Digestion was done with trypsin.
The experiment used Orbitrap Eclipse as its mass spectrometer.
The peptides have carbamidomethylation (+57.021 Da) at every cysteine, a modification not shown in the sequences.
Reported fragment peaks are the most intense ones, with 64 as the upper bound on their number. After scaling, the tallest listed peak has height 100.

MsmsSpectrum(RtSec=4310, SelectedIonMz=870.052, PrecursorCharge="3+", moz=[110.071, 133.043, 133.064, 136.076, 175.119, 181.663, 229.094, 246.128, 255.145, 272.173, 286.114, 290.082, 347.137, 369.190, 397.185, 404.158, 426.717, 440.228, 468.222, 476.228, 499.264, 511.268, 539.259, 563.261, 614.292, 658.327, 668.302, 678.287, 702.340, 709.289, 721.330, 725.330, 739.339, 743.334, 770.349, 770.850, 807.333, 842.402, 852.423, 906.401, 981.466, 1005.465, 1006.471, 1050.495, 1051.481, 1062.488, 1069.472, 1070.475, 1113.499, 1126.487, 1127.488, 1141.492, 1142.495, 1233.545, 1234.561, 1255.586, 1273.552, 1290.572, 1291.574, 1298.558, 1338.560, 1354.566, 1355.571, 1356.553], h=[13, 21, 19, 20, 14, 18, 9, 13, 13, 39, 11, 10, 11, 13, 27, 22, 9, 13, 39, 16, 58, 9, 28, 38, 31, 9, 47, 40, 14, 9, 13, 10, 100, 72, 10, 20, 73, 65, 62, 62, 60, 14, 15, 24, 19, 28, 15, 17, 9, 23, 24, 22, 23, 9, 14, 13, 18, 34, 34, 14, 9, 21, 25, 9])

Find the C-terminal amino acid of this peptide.
R, that is, arginine.

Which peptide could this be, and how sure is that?
STAHAAEALECLGGNGYVEDSGM(+15.99)PR (0.99)

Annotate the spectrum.
175.119 is y1; 272.173 is y2; 476.228 is y4; 563.261 is y5; 678.287 is y6; 807.333 is y7; 906.401 is y8; 1069.472 is y9; 1126.487 is y10; 1354.566 is y13; 397.185 is b4; 468.222 is b5; 539.259 is b6; 668.302 is b7; 739.339 is b8; 852.423 is b9; 426.717 is b9^2; 981.466 is b10; 1141.492 is b11; 770.349 is b16^2; 255.145 is y2-NH3; 499.264 is y5-CH4SO; 614.292 is y6-CH4SO; 743.334 is y7-CH4SO; 842.402 is y8-CH4SO; 1005.465 is y9-CH4SO; 1062.488 is y10-CH4SO; 1233.545 is y12-CH4SO; 1290.572 is y13-CH4SO; 725.330 is y14-H2O^2; 721.330 is b8-H2O; 369.190 is a4; 440.228 is a5; 1113.499 is a11; 229.094 is int GGN; 286.114 is int GGNG; 290.082 is int EC; 110.071 is immonium H; 133.043 is immonium C(cam); 136.076 is immonium Y; 1006.471 is y9-CH4SO+i; 1070.475 is y9+i; 1127.488 is y10+i; 1142.495 is b11+i; 1291.574 is y13-CH4SO+i; 1355.571 is y13+i